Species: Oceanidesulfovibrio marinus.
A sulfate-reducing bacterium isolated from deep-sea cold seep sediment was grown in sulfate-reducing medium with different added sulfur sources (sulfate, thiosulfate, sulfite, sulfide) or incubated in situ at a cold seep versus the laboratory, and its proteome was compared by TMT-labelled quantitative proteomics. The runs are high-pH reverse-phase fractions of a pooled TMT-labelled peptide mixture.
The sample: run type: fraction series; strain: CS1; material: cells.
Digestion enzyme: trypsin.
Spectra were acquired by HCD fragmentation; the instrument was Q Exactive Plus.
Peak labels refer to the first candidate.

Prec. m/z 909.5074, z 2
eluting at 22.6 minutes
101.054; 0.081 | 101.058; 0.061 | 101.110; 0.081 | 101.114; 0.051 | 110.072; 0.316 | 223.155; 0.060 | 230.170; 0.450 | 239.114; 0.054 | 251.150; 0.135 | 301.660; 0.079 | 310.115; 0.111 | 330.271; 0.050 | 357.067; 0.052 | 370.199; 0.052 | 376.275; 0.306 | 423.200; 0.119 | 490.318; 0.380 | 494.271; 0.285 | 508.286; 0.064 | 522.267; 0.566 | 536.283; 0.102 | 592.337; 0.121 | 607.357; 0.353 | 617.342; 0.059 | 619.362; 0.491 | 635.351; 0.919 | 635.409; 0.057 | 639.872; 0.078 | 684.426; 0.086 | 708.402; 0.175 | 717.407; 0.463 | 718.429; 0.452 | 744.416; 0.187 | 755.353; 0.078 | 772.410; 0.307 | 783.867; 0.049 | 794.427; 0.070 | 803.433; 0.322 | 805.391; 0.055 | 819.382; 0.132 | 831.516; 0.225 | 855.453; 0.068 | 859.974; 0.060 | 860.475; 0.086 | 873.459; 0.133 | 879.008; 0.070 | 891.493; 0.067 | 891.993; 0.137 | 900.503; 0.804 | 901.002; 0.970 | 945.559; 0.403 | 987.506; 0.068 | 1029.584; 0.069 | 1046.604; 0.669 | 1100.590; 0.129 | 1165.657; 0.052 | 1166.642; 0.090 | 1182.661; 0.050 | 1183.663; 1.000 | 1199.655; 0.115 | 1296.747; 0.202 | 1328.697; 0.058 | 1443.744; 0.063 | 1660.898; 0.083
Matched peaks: [(376.28, "y1 +K[TMT6plex]"), (490.32, "y2 +N"), (619.36, "y3 +E"), (718.43, "y4 +V"), (831.52, "y5 +L"), (945.56, "y6 +N"), (1046.60, "y7 +T"), (1183.66, "y8 +H"), (592.34, "y8++"), (1296.75, "y9 +L"), (717.41, "y10++ +H"), (803.43, "y12++ +GD"), (859.97, "y13++ +L"), (522.27, "b5"), (635.35, "b6 +L"), (772.41, "b7 +H"), (873.46, "b8 +T"), (987.51, "b9 +N"), (1100.59, "b10 +L"), (1199.66, "b11 +V"), (1328.70, "b12 +E"), (1029.58, "y7-NH3"), (1165.66, "y8-H2O"), (1166.64, "y8-NH3"), (639.87, "y9-H2O++"), (708.40, "y10-H2O++"), (794.43, "y12-H2O++"), (617.34, "b6-H2O"), (855.45, "b8-H2O"), (494.27, "a5"), (607.36, "a6"), (744.42, "a7"), (900.50, "precursor-H2O++"), (901.00, "precursor-NH3++"), (223.16, "HL-CO internal"), (239.11, "HT internal"), (251.15, "HL internal"), (310.12, "GDH internal"), (423.20, "LGDH internal"), (110.07, "imm(H)"), (230.17, "cleaved tag"), (860.48, "y13++ isotope")]
Best candidate: VLGDHLHTNLVENK[TMT6plex] (very high)
Chemical formula: C77[13C]4H133N22[15N]O24; Monoisotopic mass: 1816.9998 Da; Error: +0.2 ppm; Share of listed intensity explained: 88%; Backbone bonds with an ion: 12 of 13; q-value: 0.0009; Organism: Oceanidesulfovibrio marinus; Observed mass: 1817.000 Da; Stretches of unproven order: G3-D4